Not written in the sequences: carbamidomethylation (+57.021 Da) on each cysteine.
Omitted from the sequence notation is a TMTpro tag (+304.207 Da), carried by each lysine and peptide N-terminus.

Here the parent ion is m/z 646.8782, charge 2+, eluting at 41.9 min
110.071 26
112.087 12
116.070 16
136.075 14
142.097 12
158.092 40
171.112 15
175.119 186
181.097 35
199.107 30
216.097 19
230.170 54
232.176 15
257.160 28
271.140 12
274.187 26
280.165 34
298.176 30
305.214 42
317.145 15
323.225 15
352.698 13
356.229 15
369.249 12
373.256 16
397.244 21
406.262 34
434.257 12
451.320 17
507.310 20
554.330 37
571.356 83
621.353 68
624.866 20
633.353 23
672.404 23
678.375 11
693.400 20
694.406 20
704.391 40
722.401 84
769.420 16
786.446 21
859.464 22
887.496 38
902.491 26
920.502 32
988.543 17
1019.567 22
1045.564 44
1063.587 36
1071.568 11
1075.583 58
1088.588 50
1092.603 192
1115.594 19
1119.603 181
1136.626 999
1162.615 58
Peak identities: 112.09 is imm. R-NH3, 158.09 is y1-NH3, 175.12 is y1, 257.16 is y2-NH3, 274.19 is y2, 280.17 is int PTV-H2O, 298.18 is int PTV, 305.21 is cleaved tag, 317.15 is int TNT, 356.23 is y3-NH3, 373.26 is y3, 397.24 is int PTVV, 406.26 is b1, 507.31 is b2, 554.33 is y5-NH3, 571.36 is y5, 621.35 is b3, 672.40 is y6, 694.41 is a4, 704.39 is b4-H2O, 722.40 is b4, 769.42 is y7-NH3, 786.45 is y7, 887.50 is y8, 902.49 is b6-H2O, 920.50 is b6, 1019.57 is b7
Candidate peptides:
1. TTNTPTVVR	0.99
Modifications: only the fixed ones | Theoretical neutral mass: 1291.7421 Da | Intensity explained: 33% | Cleavages seen: 7 of 8 | Protein match: Host cell factor 1 (Hcfc1, Q61191) | Protein's organism: Mus musculus | Order taken from the database: P5-T6

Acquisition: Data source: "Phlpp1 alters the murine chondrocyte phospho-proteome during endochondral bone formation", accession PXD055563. The material is from Mus musculus. Recorded for this sample: material: chondrocytes; extract: total protein (unenriched); fraction: 11. The proteins underwent trypsin digestion. The instrument was Orbitrap Fusion Lumos.